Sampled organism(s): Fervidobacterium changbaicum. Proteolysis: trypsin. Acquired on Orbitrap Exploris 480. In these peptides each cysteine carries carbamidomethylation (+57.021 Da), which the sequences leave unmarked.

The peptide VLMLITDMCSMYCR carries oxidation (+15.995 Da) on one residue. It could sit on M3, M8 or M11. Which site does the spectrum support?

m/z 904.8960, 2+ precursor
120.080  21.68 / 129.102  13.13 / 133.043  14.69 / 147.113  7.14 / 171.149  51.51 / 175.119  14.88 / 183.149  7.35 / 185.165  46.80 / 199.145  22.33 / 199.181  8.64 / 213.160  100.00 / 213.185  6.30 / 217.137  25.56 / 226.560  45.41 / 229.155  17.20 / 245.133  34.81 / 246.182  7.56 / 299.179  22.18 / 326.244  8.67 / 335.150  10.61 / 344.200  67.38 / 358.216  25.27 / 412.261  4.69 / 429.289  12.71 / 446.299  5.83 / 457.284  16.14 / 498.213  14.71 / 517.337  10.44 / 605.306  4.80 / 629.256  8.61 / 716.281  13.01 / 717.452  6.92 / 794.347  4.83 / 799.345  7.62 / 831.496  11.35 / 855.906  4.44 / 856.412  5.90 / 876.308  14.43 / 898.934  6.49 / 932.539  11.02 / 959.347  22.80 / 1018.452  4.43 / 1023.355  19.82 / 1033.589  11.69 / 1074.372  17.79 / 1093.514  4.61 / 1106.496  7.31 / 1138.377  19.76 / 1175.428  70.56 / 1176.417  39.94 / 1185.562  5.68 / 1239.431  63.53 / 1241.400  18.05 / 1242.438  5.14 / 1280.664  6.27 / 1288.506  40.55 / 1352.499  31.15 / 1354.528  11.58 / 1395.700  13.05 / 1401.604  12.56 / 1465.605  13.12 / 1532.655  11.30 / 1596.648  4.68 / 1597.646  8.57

The residue carrying it is M8: VLMLITDM[Oxidation]CSMYCR. It is M8, and not M11, that fits y4 at 629.256, y5 at 716.281 and y6 at 876.308. On the basis of b3 at 344.200, y9 at 1239.431 and y10 at 1352.499, the site that fits is M8, not M3.

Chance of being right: 0.99
Explained peaks: 213.160 b2; 1175.428 y9-CH4SO; 344.200 b3; 1239.431 y9; 185.165 a2; 1288.506 y10-CH4SO; 1352.499 y10; 358.216 int. LML; 1023.355 y7; 1138.377 y8; 457.284 b4; 175.119 y1; 498.213 y3; 133.043 immonium C(cam); 876.308 y6; 1465.605 y11; 716.281 y5; 429.289 a4; 1401.604 y11-CH4SO; 335.150 y2; 629.256 y4; 1597.646 y12 13C; 1596.648 y12; 1093.514 b9